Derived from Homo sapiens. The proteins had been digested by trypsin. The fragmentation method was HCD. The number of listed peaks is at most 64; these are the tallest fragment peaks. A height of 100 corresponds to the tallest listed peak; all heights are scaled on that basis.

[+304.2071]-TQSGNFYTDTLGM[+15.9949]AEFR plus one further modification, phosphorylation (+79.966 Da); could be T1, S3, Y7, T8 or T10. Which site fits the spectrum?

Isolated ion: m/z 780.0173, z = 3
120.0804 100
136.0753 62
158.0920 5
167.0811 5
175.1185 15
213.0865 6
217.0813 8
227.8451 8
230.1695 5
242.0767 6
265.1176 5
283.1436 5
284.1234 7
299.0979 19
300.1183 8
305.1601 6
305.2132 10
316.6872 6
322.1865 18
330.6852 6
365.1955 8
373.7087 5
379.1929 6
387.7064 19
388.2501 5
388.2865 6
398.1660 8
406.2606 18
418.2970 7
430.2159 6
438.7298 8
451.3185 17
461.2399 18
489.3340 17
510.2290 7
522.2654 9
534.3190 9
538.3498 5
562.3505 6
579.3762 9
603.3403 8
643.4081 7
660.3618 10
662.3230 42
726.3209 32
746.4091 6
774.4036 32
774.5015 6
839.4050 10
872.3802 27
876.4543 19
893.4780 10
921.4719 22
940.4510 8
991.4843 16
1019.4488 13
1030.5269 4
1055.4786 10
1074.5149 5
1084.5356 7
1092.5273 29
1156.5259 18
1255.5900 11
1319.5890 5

The modified residue is S3: [+304.2071]-TQS[+79.9663]GNFYTDTLGM[+15.9949]AEFR. b1 at 406.2606 and b2 at 534.3190 will fit S3 but will not fit T1. The ions b5 at 872.3802, b6 at 1019.4488 and y11 at 1319.5890 fit S3 and not Y7. The fragment evidence, b5 at 872.3802, b6 at 1019.4488 and y10 at 1156.5259, agrees with S3 but not with T8.

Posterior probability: 99%
Assignments: F immonium 120.0804; Y immonium 136.0753; y6-64 662.3230; b5-98 774.4036; y6 726.3209; y10-64 1092.5273; b5 872.3802; b6-98 921.4719; y8-64 876.4543; y2 322.1865; y10 1156.5259; b1 406.2606; y9-64 991.4843; y1 175.1185; b6 1019.4488; y11-64 1255.5900; b4-98 660.3618; cleaved tag 305.2132; y7 839.4050; y9 1055.4786; y4 522.2654; b2 534.3190; internal TD 217.0813; y8 940.4510; b3-98 603.3403; b7-98 1084.5356; y2-17 305.1601; y1-17 158.0920; y11 1319.5890; internal YT 265.1176